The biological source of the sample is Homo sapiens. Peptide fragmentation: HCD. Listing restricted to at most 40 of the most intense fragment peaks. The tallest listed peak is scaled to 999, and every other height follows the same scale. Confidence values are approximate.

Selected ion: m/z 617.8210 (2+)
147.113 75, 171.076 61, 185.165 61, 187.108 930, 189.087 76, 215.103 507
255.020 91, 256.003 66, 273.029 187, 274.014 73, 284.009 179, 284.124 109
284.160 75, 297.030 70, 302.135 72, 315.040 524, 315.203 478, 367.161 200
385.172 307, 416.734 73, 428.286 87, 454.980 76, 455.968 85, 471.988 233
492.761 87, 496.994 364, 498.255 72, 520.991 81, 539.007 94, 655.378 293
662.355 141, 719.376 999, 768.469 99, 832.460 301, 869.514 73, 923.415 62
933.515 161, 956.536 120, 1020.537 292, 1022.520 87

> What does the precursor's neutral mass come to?
M = (m/z − 1.00728) × 2 = 1233.627 Da.

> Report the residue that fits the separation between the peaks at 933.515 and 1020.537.
The peaks are 87.022 apart, matching serine (S) with residue mass 87.032.

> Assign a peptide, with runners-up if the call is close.
DVSTLGSM[Oxidation]LPAK
Confidence: 0.99

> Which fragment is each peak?
719.376 [y7+]; 187.108 [a2+]; 215.103 [b2+]; 315.203 [y3+]; 385.172 [b4-H2O+]; 832.460 [y8+]; 655.378 [y7-CH4SO+]; 1020.537 [y10+]; 933.515 [y9+]; 662.355 [y6+]; 956.536 [y10-CH4SO+]; 284.124 [b3-H2O+]; 428.286 [y4+]; 189.087 [int. ST]; 147.113 [y1+]; 416.734 [y8++]; 869.514 [y9-CH4SO+]; 498.255 [b5-H2O+]; 302.135 [b3+]; 171.076 [int. ST-H2O]

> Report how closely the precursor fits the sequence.
The calculated value is m/z 617.8210, and the resulting error is 0.0 ppm.

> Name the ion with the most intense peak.
m/z 719.376: y7+, the last 7 residues (GSMLPAK), charge 1+.

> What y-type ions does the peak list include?
y1, y3, y4, y6, y7, y8, y9 and y10.